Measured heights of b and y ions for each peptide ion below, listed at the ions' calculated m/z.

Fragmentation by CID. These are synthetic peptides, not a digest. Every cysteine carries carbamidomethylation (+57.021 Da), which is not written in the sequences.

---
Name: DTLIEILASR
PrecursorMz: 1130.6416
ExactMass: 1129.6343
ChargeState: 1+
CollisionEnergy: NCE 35
mz: [443.250, 446.272, 559.356, 572.293, 685.377, 688.399, 798.461, 801.483, 869.498, 914.567, 956.530, 1015.615]
relInt: [0.020, 0.020, 0.170, 0.070, 0.090, 0.010, 0.040, 0.020, 0.030, 0.040, 0.020, 1.000]
label: ["b4", "y4", "y5", "b5", "b6", "y6", "b7", "y7", "b8", "y8", "b9", "y9"]

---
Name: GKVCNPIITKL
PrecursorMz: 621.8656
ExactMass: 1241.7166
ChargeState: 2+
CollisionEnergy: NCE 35
mz: [186.124, 260.197, 285.192, 328.663, 361.245, 399.758, 441.747, 445.223, 474.329, 492.271, 529.307, 556.318, 559.266, 587.413, 593.355, 656.318, 684.465, 769.403, 798.508, 882.487, 958.539, 983.534, 1057.607, 1111.629]
relInt: [0.060, 0.190, 0.080, 0.010, 0.340, 0.010, 0.020, 0.080, 0.220, 0.060, 0.030, 0.110, 0.130, 0.030, 0.060, 0.020, 0.270, 0.300, 0.180, 1.000, 0.360, 0.710, 0.360, 0.030]
label: ["b2", "y2", "b3", "b6++", "y3", "y7++", "b8++", "b4", "y4", "b9++", "y9++", "b10++", "b5", "y5", "y10++", "b6", "y6", "b7", "y7", "b8", "y8", "b9", "y9", "b10"]

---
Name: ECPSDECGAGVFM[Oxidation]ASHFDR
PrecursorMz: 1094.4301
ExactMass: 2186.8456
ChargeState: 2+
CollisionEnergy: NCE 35
mz: [437.214, 574.273, 589.192, 627.290, 661.305, 718.235, 732.342, 735.816, 800.338, 857.851, 878.266, 879.378, 949.893, 1006.324, 1007.374, 1026.446, 1029.909, 1063.346, 1125.515, 1162.414, 1182.536, 1253.573, 1309.482, 1310.595, 1456.518, 1470.625, 1527.555, 1599.668, 1614.587, 1714.695, 1751.646, 1898.780]
relInt: [0.087, 0.159, 0.072, 0.014, 0.203, 0.087, 0.159, 0.058, 0.304, 0.043, 0.029, 0.145, 1.000, 0.087, 0.029, 0.449, 0.130, 0.087, 0.087, 0.087, 0.406, 0.101, 0.043, 0.217, 0.029, 0.130, 0.029, 0.159, 0.043, 0.029, 0.029, 0.072]
label: ["y3", "y4", "b5", "y11++", "y5", "b6", "y6", "y13++", "y14++", "y15++", "b7", "y7", "y17++", "b9", "b18++", "y8", "y18++", "b10", "y9", "b11", "y10", "y11", "b12", "y12", "b13", "y13", "b14", "y14", "b15", "y15", "b16", "y17"]

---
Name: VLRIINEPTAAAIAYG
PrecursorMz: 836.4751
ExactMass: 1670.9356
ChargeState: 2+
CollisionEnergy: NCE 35
mz: [310.140, 369.261, 423.224, 482.345, 494.261, 554.330, 565.298, 589.848, 595.429, 625.367, 636.335, 681.909, 709.472, 717.427, 730.399, 737.383, 786.941, 798.959, 838.515, 935.567, 963.478, 1036.615, 1077.521, 1107.652, 1178.689, 1190.605, 1249.726, 1303.689, 1362.810, 1433.848]
relInt: [0.040, 0.040, 0.030, 0.030, 0.030, 0.020, 0.030, 0.080, 0.100, 0.330, 0.030, 0.520, 0.190, 1.000, 0.010, 0.020, 0.020, 0.510, 0.020, 0.020, 0.030, 0.030, 0.070, 0.100, 0.140, 0.030, 0.190, 0.040, 0.190, 0.070]
label: ["y3", "b3", "y4", "b4", "y5", "b10++", "y6", "b11++", "b5", "b12++", "y7", "b13++", "b6", "b14++", "y14++", "y8", "y15++", "b15++", "b7", "b8", "y10", "b9", "y11", "b10", "b11", "y12", "b12", "y13", "b13", "b14"]

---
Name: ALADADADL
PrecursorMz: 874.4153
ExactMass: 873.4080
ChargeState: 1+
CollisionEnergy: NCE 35
mz: [371.193, 442.230, 504.230, 557.257, 619.257, 628.294, 690.294, 743.321]
relInt: [0.050, 0.100, 0.030, 0.190, 0.080, 0.400, 0.100, 1.000]
label: ["b4", "b5", "y5", "b6", "y6", "b7", "y7", "b8"]

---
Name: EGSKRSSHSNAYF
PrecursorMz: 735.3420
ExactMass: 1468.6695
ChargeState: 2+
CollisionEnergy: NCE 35
mz: [329.150, 400.187, 478.731, 514.230, 535.752, 571.271, 598.794, 601.262, 642.310, 645.331, 652.803, 670.821, 869.422, 912.385, 956.454, 1068.486, 1141.534]
relInt: [0.050, 0.010, 0.020, 0.020, 0.100, 0.280, 0.010, 0.020, 0.040, 0.060, 1.000, 0.310, 0.110, 0.020, 0.020, 0.020, 0.020]
label: ["y2", "y3", "b9++", "y4", "b10++", "b11++", "y10++", "y5", "y11++", "b6", "b12++", "y12++", "b8", "y8", "b9", "y9", "b11"]

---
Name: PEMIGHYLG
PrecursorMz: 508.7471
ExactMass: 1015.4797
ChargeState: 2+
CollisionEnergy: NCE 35
mz: [189.123, 227.103, 333.157, 352.187, 358.143, 395.699, 414.689, 460.221, 471.227, 489.246, 528.249, 546.267, 659.351, 665.308, 790.392, 828.371, 919.434]
relInt: [0.050, 0.220, 0.150, 0.070, 0.170, 0.030, 1.000, 0.020, 0.970, 0.100, 0.020, 0.190, 0.170, 0.390, 0.470, 0.320, 0.080]
label: ["y2", "b2", "b6++", "y3", "b3", "y7++", "b7++", "y8++", "b4", "y4", "b5", "y5", "y6", "b6", "y7", "b7", "y8"]

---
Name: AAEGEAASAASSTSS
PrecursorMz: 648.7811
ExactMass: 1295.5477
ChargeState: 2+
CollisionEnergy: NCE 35
mz: [193.082, 272.124, 294.130, 329.146, 381.162, 458.188, 468.194, 529.225, 539.231, 600.262, 610.268, 687.294, 697.300, 758.332, 768.337, 829.369, 839.374, 916.401, 968.417, 1003.433, 1025.438, 1104.480, 1191.512]
relInt: [0.042, 0.031, 0.052, 0.021, 0.156, 0.344, 0.719, 0.302, 0.656, 0.958, 0.583, 0.531, 0.938, 0.552, 0.333, 1.000, 0.583, 0.375, 0.010, 0.104, 0.135, 0.125, 0.052]
label: ["y2", "b3", "y3", "b4", "y4", "b5", "y5", "b6", "y6", "b7", "y7", "b8", "y8", "b9", "y9", "b10", "y10", "b11", "y11", "b12", "y12", "b13", "b14"]